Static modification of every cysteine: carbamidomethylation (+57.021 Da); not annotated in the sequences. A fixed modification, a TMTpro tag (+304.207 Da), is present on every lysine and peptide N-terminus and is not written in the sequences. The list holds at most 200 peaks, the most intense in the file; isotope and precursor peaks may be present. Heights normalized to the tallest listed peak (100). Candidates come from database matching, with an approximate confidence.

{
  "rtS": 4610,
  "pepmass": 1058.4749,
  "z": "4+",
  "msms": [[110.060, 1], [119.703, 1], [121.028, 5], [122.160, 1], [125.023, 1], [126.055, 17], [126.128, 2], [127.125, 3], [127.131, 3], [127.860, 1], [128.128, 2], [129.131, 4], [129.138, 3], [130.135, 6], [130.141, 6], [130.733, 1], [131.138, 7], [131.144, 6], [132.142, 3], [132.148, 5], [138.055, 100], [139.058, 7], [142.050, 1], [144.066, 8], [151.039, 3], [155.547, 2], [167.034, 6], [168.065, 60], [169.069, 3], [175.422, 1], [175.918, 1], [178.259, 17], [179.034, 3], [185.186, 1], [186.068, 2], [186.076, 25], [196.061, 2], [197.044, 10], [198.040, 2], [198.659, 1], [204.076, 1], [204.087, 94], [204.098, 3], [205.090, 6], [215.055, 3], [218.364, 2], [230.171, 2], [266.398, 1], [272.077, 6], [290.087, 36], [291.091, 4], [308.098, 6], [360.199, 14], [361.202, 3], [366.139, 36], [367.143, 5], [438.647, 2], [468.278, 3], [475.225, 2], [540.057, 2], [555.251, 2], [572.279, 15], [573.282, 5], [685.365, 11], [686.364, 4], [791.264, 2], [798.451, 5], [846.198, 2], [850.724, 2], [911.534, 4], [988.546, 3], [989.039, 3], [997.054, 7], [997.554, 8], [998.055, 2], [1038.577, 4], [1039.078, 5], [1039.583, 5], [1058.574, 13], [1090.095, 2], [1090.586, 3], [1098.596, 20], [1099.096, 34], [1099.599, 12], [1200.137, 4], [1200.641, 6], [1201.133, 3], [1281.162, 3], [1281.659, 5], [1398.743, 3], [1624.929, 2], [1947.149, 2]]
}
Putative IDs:
1. YTGN(HexNAc4Hex5NeuGc2)ASALLILPDQGR with an M+1 precursor (fairly high)
Calculated monoisotopic mass: 4228.8588 Da | Bonds covered: 7 of 15 | Source protein: Serine protease inhibitor A3K (Serpina3k, P07759) | Neutral mass: 4229.870 Da (M+1 peak) | Residues whose order the peaks leave open: T2-L8, Q14-R16
Assigned peaks:
360.199,y3
475.225,y4
572.279,y5
685.365,y6
798.451,y7
911.534,y8
468.278,b1
555.251,y5-NH3
138.055,HexNAc fragment
144.066,HexNAc fragment
168.065,HexNAc-2H2O
186.076,HexNAc-H2O
204.087,HexNAc
290.087,NeuGc-H2O
308.098,NeuGc
366.139,HexHexNAc
997.054,Y0^2
1098.596,Y1^2
1200.137,Y2^2
1281.162,Y3^2
126.128,tag reporter
127.125,tag reporter
127.131,tag reporter
128.128,tag reporter
129.131,tag reporter
129.138,tag reporter
130.135,tag reporter
130.141,tag reporter
131.138,tag reporter
131.144,tag reporter
132.142,tag reporter
132.148,tag reporter
139.058,HexNAc fragment 13C
169.069,HexNAc-2H2O 13C
205.090,HexNAc 13C
291.091,NeuGc-H2O 13C
361.202,y3 13C
367.143,HexHexNAc 13C
573.282,y5 13C
686.364,y6 13C
997.554,Y0^2 13C
998.055,Y0^2 13C2
1099.096,Y1^2 13C
1099.599,Y1^2 13C2
1200.641,Y2^2 13C
1201.133,Y2^2 13C2
1281.659,Y3^2 13C

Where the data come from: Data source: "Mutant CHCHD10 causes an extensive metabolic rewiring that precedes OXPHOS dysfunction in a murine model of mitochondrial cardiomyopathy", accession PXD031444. In terms of species, the sample is from Mus musculus. Experimental condition: material: heart. Enzyme: trypsin. Acquired on Orbitrap Fusion Lumos with HCD.